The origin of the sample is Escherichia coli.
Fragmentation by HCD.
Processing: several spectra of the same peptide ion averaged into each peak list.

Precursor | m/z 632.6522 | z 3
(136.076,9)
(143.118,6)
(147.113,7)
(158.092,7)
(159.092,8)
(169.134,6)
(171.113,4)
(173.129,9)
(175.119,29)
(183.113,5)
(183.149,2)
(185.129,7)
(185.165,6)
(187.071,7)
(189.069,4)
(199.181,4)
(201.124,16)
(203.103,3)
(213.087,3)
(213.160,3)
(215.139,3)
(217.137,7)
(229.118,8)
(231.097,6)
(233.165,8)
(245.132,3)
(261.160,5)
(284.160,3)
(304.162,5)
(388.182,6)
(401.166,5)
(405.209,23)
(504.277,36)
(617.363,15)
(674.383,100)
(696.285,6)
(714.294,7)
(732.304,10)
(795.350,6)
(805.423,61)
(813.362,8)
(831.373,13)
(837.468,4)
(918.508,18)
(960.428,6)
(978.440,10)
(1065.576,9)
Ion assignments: 175.119 (y1 +R); 304.162 (y2 +E); 405.209 (y3 +T); 504.277 (y4 +V); 617.363 (y5 +L); 674.383 (y6 +G); 805.423 (y7 +M); 918.508 (y8 +L); 1065.576 (y9 +F); 201.124 (b2 +VT); 732.304 (b7); 831.373 (b8 +V); 978.440 (b9 +F); 158.092 (y1-NH3); 388.182 (y3-NH3); 183.113 (b2-H2O); 284.160 (b3-H2O); 714.294 (b7-H2O); 813.362 (b8-H2O); 960.428 (b9-H2O); 173.129 (a2); 143.118 (internal GL-CO); 171.113 (internal GL); 185.165 (internal LV-CO); 187.071 (internal GE); 189.069 (internal MG); 203.103 (internal TT); 213.087 (internal TE-H2O); 213.160 (internal LV); 217.137 (internal LM-CO); 229.118 (internal EV); 231.097 (internal TE); 233.165 (internal FL-CO); 245.132 (internal LM); 261.160 (internal FL); 401.166 (internal N[+0.9840]GEV)
Sequence: VTTEN[+0.9840]GEVFLMGLVTER (high)
PTMs: deamidation on N5 | Formula: C82H134N20O29S | Monoisotopic mass: 1894.9346 Da | Explained intensity: 88% | Bond coverage: 11 of 16 | Order taken from the database: V1-T2, T3-E7